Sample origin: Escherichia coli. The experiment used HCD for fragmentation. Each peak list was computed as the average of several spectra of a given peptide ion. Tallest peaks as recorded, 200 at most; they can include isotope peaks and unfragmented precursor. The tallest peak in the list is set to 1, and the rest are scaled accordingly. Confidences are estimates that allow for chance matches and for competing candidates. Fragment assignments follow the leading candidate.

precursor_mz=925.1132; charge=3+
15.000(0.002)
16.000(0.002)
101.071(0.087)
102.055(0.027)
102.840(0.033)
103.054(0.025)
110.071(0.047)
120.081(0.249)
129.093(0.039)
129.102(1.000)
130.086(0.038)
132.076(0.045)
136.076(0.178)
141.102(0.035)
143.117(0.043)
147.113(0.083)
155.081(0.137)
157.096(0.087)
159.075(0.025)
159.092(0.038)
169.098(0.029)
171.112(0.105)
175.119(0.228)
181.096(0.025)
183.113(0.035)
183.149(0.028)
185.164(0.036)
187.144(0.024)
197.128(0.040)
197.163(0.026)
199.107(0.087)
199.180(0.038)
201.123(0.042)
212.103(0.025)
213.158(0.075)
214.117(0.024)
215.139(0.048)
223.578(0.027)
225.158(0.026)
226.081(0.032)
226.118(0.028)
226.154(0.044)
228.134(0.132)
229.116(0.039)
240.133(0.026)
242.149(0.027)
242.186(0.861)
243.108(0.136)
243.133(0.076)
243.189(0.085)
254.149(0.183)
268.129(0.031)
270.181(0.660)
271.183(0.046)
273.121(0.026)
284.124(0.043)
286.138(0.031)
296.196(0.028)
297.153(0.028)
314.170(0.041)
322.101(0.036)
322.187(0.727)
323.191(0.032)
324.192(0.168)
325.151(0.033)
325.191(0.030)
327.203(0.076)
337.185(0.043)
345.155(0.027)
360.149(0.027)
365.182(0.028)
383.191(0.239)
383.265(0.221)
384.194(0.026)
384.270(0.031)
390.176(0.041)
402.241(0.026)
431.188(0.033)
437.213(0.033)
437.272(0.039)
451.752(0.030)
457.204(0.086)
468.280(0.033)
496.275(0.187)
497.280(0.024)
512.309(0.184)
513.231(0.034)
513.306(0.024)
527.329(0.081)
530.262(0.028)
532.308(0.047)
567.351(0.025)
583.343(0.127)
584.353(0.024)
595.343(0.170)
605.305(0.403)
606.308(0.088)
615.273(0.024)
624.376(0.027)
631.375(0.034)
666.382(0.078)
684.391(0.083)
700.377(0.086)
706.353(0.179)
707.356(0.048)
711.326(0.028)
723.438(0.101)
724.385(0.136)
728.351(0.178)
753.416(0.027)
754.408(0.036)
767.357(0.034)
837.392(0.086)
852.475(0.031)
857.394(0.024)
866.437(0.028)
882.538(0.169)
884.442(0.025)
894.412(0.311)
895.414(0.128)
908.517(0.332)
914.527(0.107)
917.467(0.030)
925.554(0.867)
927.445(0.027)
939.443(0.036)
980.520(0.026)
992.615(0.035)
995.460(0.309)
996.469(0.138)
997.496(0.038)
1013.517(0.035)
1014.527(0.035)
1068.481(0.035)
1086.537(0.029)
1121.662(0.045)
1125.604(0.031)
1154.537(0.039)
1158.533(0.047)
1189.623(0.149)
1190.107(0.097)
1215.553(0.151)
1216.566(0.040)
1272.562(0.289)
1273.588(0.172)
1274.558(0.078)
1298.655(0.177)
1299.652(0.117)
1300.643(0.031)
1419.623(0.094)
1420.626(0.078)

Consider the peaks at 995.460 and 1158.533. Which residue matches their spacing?
With a residue mass of 163.063, tyrosine (Y) matches the gap of 163.073.

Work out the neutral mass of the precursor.
Applying (m/z − 1.00728) × 3 yields 2772.318 Da.

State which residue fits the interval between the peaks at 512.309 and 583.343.
The interval measures 71.034 and matches alanine (A), residue mass 71.037.

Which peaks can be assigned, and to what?
- 175.119: y(1)
- 322.187: y(2)
- 437.213: y(3)
- 605.305: y(5)
- 706.353: y(6)
- 837.392: y(7)
- 894.412: y(8)
- 995.460: y(9)
- 1158.533: y(10)
- 1215.553: y(11)
- 1272.562: y(12)
- 1419.623: y(13)
- 157.096: b(1)
- 270.181: b(2)
- 383.265: b(3)
- 512.309: b(4)
- 583.343: b(5)
- 684.391: b(6)
- 1013.517: b(9)
- 666.382: b(6)-H2O
- 753.416: b(7)-H2O
- 129.102: a(1)
- 242.186: a(2)
- 141.102: PA-CO internal
- 159.075: TG internal
- 169.098: PA internal
- 171.112: TP-CO internal
- 181.096: TP-H2O internal
- 199.107: TP internal
- 214.117: VN internal
- 215.139: IE-CO internal
- 228.134: QV internal
- 243.108: NQ internal
- 243.133: IE internal
- 284.124: PAD internal
- 314.170: IEA internal
- 390.176: NQF internal
- 431.188: TSNQ internal
- 101.071: immonium Q
- 102.055: immonium E
- 120.081: immonium F
- 136.076: immonium Y
- 243.189: a(2) 13C
- 271.183: b(2) 13C
- 323.191: y(2) 13C
- 384.270: b(3) 13C
- 513.306: b(4) 13C
- 584.353: b(5) 13C
- 606.308: y(5) 13C
- 707.356: y(6) 13C
- 895.414: y(8) 13C
- 996.469: y(9) 13C
- 1014.527: b(9) 13C
- 1216.566: y(11) 13C
- 1420.626: y(13) 13C

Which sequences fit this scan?
(cam)-VLIEATSNQVNQFGGYTGMTPADFR
Assignment confidence: 99%

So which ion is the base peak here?
At m/z 129.102: a(1), corresponding to the first residue (V), charge 1+, minus CO.

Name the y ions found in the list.
y1, y2, y3, y5, y6, y7, y8, y9, y10, y11, y12 and y13.